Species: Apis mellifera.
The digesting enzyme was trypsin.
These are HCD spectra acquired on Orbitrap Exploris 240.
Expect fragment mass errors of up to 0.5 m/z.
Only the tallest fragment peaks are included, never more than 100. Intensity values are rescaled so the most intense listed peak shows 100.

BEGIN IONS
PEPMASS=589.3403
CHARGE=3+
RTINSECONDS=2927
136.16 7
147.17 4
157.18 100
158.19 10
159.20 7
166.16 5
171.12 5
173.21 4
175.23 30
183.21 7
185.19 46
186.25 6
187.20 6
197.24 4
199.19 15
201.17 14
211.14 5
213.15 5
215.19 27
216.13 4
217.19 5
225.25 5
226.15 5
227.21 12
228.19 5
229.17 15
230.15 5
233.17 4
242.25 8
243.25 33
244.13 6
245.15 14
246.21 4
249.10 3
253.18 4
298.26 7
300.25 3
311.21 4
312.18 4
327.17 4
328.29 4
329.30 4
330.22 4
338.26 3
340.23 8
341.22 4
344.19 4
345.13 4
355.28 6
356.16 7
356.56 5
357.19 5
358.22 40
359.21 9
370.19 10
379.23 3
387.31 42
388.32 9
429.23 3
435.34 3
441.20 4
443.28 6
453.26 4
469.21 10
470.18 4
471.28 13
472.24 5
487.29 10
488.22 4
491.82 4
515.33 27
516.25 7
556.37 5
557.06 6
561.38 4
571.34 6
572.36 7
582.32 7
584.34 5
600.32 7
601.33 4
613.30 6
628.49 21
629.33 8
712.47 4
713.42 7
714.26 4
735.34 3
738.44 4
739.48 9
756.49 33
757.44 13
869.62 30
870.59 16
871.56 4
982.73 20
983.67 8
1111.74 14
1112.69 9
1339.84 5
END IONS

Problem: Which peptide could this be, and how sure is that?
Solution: AILEDLELLQIKPDR
ID confidence: 0.99

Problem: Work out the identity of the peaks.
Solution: a2 or y1-H2O at 157.18 | y1 at 175.23 | b2 at 185.19 | b3 at 298.26 | y3-NH3 at 370.19 | y3 at 387.31 | y3 isotope at 388.32 | y7++ at 435.34 | y4 at 515.33 | y4 isotope at 516.25 | y5 at 628.49 | y5 isotope at 629.33 | y6 at 756.49 | y6 isotope at 757.44 | y7 at 869.62 | y7 isotope at 870.59 | y8 at 982.73 | y8 isotope at 983.67 | y9 at 1111.74 | y9 isotope at 1112.69 | y11 at 1339.84

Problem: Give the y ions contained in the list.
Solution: y1, y3, y4, y5, y6, y7, y8, y9 and y11.